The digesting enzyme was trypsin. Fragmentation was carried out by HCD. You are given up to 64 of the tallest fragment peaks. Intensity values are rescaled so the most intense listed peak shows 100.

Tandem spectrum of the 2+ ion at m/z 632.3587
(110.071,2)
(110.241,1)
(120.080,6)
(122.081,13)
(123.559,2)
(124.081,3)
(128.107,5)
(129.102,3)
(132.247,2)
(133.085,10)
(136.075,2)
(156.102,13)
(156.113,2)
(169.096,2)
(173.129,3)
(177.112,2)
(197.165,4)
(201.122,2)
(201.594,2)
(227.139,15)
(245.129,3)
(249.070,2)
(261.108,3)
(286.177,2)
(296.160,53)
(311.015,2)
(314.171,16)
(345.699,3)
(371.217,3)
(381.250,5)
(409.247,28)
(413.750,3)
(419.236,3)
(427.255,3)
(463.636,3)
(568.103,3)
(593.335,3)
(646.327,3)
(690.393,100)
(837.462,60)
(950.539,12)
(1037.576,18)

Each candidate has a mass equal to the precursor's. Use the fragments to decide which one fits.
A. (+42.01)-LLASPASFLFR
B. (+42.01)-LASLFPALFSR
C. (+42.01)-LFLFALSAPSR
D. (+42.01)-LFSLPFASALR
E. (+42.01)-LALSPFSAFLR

(+42.01)-LASLFPALFSR, candidate B.

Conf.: 0.99
Fragment matches: 690.393 = y6 | 837.462 = y7 | 296.160 = b3-H2O | 409.247 = b4-H2O | 1037.576 = y9 | 314.171 = b3 | 227.139 = b2 | 156.102 = b1 | 950.539 = y8 | 120.080 = imm F | 128.107 = a1 | 427.255 = b4 | 593.335 = y5 | 419.236 = y7++ | 345.699 = y6++ | 173.129 = int(SL-CO) | 245.129 = int(FP) | 286.177 = a3 | 201.122 = int(SL) | 169.096 = int(PA)